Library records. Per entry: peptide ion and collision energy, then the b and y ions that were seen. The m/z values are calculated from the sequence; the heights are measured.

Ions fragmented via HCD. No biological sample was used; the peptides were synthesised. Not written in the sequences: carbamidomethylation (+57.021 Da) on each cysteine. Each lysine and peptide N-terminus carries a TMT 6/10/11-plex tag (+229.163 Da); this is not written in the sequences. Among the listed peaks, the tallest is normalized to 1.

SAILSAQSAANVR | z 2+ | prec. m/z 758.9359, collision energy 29
[1342.753]=0.140 = b12
[1243.684]=0.140 = b11
[1200.670]=0.320 = y12
[1129.632]=0.490 = y11
[1058.604]=0.090 = b9
[1016.548]=0.740 = y10
[987.567]=0.150 = b8
[903.464]=0.810 = y9
[900.535]=0.250 = b7
[816.432]=0.360 = y8
[772.477]=0.280 = b6
[745.395]=0.310 = y7
[701.440]=0.350 = b5
[617.337]=0.170 = y6
[614.407]=0.780 = b4
[565.320]=0.130 = y11++
[530.305]=0.170 = y5
[501.323]=1.000 = b3
[459.267]=0.080 = y4
[388.239]=0.650 = b2
[317.202]=0.490 = b1
[274.187]=0.080 = y2
[175.119]=0.420 = y1

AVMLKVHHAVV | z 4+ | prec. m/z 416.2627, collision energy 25
[619.396]=0.270 = b7++
[566.364]=0.020 = y8++
[562.310]=0.010 = y5
[550.867]=0.050 = b6++
[531.316]=0.060 = b3
[515.655]=0.530 = b10+++
[509.822]=0.030 = y7++
[501.333]=0.080 = b5++
[482.632]=1.000 = b9+++
[458.953]=0.460 = b8+++
[413.267]=0.030 = b7+++
[400.276]=0.060 = b2
[301.207]=0.010 = b1
[217.155]=0.020 = y2
[118.086]=0.180 = y1

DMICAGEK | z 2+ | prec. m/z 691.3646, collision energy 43
[1037.532]=0.040 = y7
[1006.453]=0.020 = b7
[906.492]=0.040 = y6
[877.411]=0.040 = b6
[820.389]=0.050 = b5
[793.408]=0.140 = y5
[749.352]=0.140 = b4
[633.377]=0.140 = y4
[589.322]=0.210 = b3
[562.340]=0.210 = y3
[505.318]=0.070 = y2
[476.238]=0.520 = b2
[376.276]=0.400 = y1
[345.197]=1.000 = b1